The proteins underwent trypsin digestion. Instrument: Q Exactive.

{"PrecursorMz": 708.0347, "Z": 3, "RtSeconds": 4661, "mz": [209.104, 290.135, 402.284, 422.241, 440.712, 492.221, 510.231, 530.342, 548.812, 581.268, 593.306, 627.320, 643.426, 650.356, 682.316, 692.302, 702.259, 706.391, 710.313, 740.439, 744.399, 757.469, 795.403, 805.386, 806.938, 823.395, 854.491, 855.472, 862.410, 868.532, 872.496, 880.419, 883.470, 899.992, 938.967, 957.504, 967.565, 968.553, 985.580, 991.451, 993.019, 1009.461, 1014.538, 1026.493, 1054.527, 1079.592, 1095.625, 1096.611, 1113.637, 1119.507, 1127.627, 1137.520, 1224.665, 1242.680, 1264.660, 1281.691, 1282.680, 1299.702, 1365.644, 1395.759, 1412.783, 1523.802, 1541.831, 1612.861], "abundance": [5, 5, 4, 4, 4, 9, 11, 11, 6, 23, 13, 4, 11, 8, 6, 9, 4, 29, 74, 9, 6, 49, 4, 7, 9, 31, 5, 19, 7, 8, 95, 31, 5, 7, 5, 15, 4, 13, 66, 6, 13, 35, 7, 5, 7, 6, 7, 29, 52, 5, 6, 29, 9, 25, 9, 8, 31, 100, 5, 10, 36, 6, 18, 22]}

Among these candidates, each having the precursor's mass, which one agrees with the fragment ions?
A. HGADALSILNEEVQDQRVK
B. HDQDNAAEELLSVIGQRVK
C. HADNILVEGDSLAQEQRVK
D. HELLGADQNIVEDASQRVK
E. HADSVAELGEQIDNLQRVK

E (HADSVAELGEQIDNLQRVK).

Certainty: near certain
Fragment assignments: 209.104 is b(2), 402.284 is y(3), 440.712 is b(9)(2+), 492.221 is b(5)-H2O, 510.231 is b(5), 530.342 is y(4), 548.812 is y(9)-NH3(2+), 581.268 is b(6), 643.426 is y(5), 650.356 is y(11)(2+), 682.316 is a(7), 692.302 is b(7)-H2O, 710.313 is b(7), 740.439 is y(6)-NH3, 757.469 is y(6), 795.403 is a(8), 805.386 is b(8)-H2O, 806.938 is y(14)(2+), 823.395 is b(8), 854.491 is y(7)-H2O, 855.472 is y(7)-NH3, 862.410 is b(9)-H2O, 872.496 is y(7), 880.419 is b(9), 899.992 is y(16)(2+), 938.967 is b(17)(2+), 957.504 is y(17)(2+), 967.565 is y(8)-H2O, 968.553 is y(8)-NH3, 985.580 is y(8), 991.451 is b(10)-H2O, 993.019 is y(18)(2+), 1009.461 is b(10), 1095.625 is y(9)-H2O, 1096.611 is y(9)-NH3, 1113.637 is y(9), 1119.507 is b(11)-H2O, 1137.520 is b(11), 1224.665 is y(10)-H2O, 1242.680 is y(10), 1281.691 is y(11)-H2O, 1282.680 is y(11)-NH3, 1299.702 is y(11), 1395.759 is y(12)-NH3, 1412.783 is y(12), 1541.831 is y(13), 1612.861 is y(14)